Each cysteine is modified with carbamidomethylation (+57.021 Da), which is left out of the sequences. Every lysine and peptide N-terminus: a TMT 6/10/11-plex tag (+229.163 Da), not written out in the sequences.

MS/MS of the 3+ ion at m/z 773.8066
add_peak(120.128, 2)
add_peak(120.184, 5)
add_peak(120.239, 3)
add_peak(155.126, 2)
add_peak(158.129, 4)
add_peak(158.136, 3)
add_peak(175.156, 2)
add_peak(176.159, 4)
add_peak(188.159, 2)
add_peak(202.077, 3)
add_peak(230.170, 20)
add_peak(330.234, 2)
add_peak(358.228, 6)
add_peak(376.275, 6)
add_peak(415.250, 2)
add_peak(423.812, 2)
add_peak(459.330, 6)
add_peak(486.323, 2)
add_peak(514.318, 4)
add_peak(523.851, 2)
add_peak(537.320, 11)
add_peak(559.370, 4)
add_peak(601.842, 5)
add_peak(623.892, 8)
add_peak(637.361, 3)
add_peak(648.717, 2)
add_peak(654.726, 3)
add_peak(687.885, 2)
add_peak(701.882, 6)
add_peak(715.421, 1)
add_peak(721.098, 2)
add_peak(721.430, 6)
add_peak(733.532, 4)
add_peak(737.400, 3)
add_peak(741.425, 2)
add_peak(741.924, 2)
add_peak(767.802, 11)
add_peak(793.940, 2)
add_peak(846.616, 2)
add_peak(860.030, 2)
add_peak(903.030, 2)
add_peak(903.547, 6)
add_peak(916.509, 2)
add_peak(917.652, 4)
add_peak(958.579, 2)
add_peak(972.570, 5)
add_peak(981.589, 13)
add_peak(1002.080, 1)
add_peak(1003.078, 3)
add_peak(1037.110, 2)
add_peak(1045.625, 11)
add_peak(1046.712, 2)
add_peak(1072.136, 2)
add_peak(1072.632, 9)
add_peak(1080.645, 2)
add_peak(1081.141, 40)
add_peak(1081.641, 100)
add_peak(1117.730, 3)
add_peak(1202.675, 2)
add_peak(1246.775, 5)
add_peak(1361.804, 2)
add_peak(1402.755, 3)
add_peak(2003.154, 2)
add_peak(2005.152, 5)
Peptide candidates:
1) QGVSKDEAEALKK: 99%
Modified residues: only the fixed ones; Chemical formula: C91[13C]16H183N21[15N]4O30; Calculated mass: 2318.3981 Da; Order not fixed by the main ion series: none
Explained peaks:
add_peak(120.128, 2) [?]
add_peak(120.184, 5) [?]
add_peak(120.239, 3) [?]
add_peak(155.126, 2) [?]
add_peak(158.129, 4) [?]
add_peak(158.136, 3) [?]
add_peak(175.156, 2) [?]
add_peak(176.159, 4) [?]
add_peak(188.159, 2) [?]
add_peak(202.077, 3) [?]
add_peak(230.170, 20) [intact tag]
add_peak(330.234, 2) [a1]
add_peak(358.228, 6) [b1]
add_peak(376.275, 6) [y1]
add_peak(415.250, 2) [b2]
add_peak(423.812, 2) [y3(2+)]
add_peak(459.330, 6) [y4(2+)]
add_peak(486.323, 2) [a3]
add_peak(514.318, 4) [b3]
add_peak(523.851, 2) [y5(2+)]
add_peak(537.320, 11) [b6(2+)]
add_peak(559.370, 4) [y6(2+)]
add_peak(601.842, 5) [b7(2+)]
add_peak(623.892, 8) [y7(2+)]
add_peak(637.361, 3) [b8(2+)]
add_peak(648.717, 2) [?]
add_peak(654.726, 3) [?]
add_peak(687.885, 2) [?]
add_peak(701.882, 6) [b9(2+)]
add_peak(715.421, 1) [?]
add_peak(721.098, 2) [?]
add_peak(721.430, 6) [?]
add_peak(733.532, 4) [y2]
add_peak(737.400, 3) [b10(2+)]
add_peak(741.425, 2) [?]
add_peak(741.924, 2) [?]
add_peak(767.802, 11) [parent-H2O(3+)]
add_peak(793.940, 2) [b11(2+)]
add_peak(846.616, 2) [y3]
add_peak(860.030, 2) [y9(2+)]
add_peak(903.030, 2) [?]
add_peak(903.547, 6) [y10(2+)]
add_peak(916.509, 2) [?]
add_peak(917.652, 4) [y4]
add_peak(958.579, 2) [?]
add_peak(972.570, 5) [b12(2+)]
add_peak(981.589, 13) [y12(2+)]
add_peak(1002.080, 1) [?]
add_peak(1003.078, 3) [?]
add_peak(1037.110, 2) [?]
add_peak(1045.625, 11) [?]
add_peak(1046.712, 2) [?]
add_peak(1072.136, 2) [?]
add_peak(1072.632, 9) [?]
add_peak(1080.645, 2) [?]
add_peak(1081.141, 40) [?]
add_peak(1081.641, 100) [?]
add_peak(1117.730, 3) [y6]
add_peak(1202.675, 2) [b7]
add_peak(1246.775, 5) [y7]
add_peak(1361.804, 2) [y8]
add_peak(1402.755, 3) [b9]
add_peak(2003.154, 2) [?]
add_peak(2005.152, 5) [?]

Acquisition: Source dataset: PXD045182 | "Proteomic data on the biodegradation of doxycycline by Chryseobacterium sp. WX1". Sampled organism(s): Chryseobacterium sp. P567. The proteins were cleaved with trypsin. The instrument was Orbitrap Exploris 480, and the fragmentation method was HCD.